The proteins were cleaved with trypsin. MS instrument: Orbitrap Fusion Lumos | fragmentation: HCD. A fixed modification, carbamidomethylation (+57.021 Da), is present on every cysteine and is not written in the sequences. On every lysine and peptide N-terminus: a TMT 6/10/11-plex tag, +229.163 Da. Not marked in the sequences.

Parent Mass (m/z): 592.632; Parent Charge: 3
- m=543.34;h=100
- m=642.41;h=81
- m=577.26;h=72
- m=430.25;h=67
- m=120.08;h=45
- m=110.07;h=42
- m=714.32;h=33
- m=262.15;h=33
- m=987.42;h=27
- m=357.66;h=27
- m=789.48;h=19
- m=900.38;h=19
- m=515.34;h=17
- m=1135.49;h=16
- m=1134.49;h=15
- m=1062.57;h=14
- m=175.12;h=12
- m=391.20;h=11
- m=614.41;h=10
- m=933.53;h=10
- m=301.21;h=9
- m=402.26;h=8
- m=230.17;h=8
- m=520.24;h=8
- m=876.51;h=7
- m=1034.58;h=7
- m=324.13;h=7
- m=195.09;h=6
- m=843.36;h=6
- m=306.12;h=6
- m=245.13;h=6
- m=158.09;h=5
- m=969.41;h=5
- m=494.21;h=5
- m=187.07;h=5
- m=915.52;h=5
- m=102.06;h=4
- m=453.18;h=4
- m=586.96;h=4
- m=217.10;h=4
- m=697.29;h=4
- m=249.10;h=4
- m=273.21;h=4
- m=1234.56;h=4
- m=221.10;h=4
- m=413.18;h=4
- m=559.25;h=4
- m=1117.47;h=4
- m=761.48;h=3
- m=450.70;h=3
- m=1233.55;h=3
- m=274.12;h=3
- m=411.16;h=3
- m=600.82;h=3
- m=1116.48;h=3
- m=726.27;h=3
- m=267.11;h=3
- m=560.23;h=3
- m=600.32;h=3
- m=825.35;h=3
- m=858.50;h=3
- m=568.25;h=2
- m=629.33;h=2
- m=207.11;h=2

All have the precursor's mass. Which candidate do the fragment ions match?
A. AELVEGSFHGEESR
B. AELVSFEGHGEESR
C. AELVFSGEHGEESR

C, that is, AELVFSGEHGEESR. The counts of b and y ions that match are 15 for A, 18 for B and 23 for C.

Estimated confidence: very high
Peaks accounted for: 175.12 [y1], 262.15 [y2], 391.20 [y3], 520.24 [y4], 577.26 [y5], 714.32 [y6], 357.66 [y6^2], 843.36 [y7], 900.38 [y8], 450.70 [y8^2], 987.42 [y9], 494.21 [y9^2], 1134.49 [y10], 1233.55 [y11], 301.21 [b1], 430.25 [b2], 543.34 [b3], 642.41 [b4], 789.48 [b5], 876.51 [b6], 933.53 [b7], 1062.57 [b8], 600.32 [b9^2], 158.09 [y1-17], 245.13 [y2-17], 559.25 [y5-18], 560.23 [y5-17], 697.29 [y6-17], 825.35 [y7-18], 413.18 [y7-18^2], 969.41 [y9-18], 1116.48 [y10-18], 858.50 [b6-18], 915.52 [b7-18], 273.21 [a1], 402.26 [a2], 515.34 [a3], 614.41 [a4], 761.48 [a5], 1034.58 [a8], 187.07 [int GE], 195.09 [int HG], 249.10 [int EH-18], 267.11 [int EH], 306.12 [int GEH-18], 324.13 [int GEH], 411.16 [int SGEH], 453.18 [int EHGE], 102.06 [immonium E], 110.07 [immonium H], 120.08 [immonium F], 230.17 [tag ion], 600.82 [b9^2 iso1], 1117.47 [y10-18 iso1], 1135.49 [y10 iso1], 1234.56 [y11 iso1]